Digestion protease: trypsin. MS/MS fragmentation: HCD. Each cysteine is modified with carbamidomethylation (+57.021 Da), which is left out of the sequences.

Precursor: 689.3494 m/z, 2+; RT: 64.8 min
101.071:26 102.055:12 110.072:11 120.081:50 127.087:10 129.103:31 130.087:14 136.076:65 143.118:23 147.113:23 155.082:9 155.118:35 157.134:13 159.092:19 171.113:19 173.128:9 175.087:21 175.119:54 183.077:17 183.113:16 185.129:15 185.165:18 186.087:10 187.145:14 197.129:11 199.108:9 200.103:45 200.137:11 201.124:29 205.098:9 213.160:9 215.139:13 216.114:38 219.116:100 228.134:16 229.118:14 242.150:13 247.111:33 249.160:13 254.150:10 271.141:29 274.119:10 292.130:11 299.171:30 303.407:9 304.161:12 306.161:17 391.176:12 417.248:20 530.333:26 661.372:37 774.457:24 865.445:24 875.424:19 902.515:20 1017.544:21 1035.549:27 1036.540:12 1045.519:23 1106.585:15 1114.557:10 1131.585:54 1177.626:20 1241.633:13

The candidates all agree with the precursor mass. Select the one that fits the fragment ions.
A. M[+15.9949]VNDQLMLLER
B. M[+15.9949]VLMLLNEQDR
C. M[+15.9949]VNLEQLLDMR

A

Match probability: 0.99
Fragment assignments:
- y(1), 175.119
- y(2), 304.161
- y(3), 417.248
- y(4), 530.333
- y(5), 661.372
- y(6), 774.457
- y(7), 902.515
- y(8), 1017.544
- y(9), 1131.585
- b(2), 247.111
- y(9)-NH3, 1114.557
- b(2)-CH4SO, 183.113
- a(2), 219.116
- imm. Q, 101.071
- imm. E, 102.055